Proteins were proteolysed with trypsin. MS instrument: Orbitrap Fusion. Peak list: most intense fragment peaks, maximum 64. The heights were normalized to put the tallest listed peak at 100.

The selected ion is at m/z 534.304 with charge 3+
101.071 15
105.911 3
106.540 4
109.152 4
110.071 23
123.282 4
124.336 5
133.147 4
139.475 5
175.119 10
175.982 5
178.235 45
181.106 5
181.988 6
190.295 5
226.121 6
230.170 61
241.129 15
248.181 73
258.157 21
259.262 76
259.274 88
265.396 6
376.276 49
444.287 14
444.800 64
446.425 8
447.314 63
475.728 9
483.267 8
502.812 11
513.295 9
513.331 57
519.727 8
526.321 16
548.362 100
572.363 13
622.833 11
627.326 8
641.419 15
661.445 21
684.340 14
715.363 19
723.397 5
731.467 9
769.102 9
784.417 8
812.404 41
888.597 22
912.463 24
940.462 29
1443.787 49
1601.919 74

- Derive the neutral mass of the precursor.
  1599.890 Da, where the mass equals 3 times (m/z − 1.00728).

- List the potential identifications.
  * TRPQGSGQQLTAK[TMT6plex]	99%

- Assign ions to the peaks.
  376.276 y1
447.314 y2
548.362 y3
661.445 y4
258.157 b2
483.267 b4
627.326 b6
684.340 b7
812.404 b8
940.462 b9
241.129 b2-17
912.463 a9
101.071 immonium Q
230.170 intact tag

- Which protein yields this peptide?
  Coproporphyrinogen III oxidase (cgoX, P32397), residues 210 to 222.